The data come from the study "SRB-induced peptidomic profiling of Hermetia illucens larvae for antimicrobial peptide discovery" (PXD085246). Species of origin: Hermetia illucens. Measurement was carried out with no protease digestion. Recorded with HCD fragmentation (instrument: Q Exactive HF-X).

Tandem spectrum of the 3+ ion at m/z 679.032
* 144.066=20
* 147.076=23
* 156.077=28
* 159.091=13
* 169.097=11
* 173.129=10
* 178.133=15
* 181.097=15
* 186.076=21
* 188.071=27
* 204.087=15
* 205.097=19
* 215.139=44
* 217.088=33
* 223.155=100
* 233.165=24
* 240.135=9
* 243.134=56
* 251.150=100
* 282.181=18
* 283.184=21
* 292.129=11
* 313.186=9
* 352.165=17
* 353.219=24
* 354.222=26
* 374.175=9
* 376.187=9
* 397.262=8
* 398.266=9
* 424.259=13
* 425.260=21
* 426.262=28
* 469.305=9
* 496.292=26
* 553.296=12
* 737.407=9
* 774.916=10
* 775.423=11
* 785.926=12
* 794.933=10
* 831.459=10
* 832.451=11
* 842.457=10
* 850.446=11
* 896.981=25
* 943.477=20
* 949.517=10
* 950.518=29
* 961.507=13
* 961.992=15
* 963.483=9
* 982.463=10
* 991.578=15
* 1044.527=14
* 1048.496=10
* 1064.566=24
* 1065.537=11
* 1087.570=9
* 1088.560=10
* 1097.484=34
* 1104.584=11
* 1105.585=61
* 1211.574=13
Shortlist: {"LEMIGRNETPSKKAKFW": 0.99}
Elemental formula: C92H147N25O25S | Theoretical neutral mass: 2034.0721 Da | Matched intensity: 27% | Backbone bonds with an ion: 8 of 16 | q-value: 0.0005 | Species: Hermetia illucens | Neutral mass: 2034.074 Da | Order not fixed by the main ion series: G5-E8, P10-K15
Peak annotations: [(205.097, "y(1) +W"), (352.165, "y(2) +F"), (991.578, "y(8)"), (496.292, "y(8)(2+)"), (774.916, "y(13)(2+)"), (831.459, "y(14)(2+) +I"), (896.981, "y(15)(2+) +M"), (961.507, "y(16)(2+) +E"), (243.134, "b(2) +LE"), (374.175, "b(3) +M"), (943.477, "b(8)"), (1044.527, "b(9) +T"), (842.457, "b(15)(2+)"), (737.407, "y(12)-H2O(2+)"), (1211.574, "b(11)-NH3"), (215.139, "a(2)"), (313.186, "int PSK"), (159.091, "imm. W"), (775.423, "y(13)(2+) iso1")]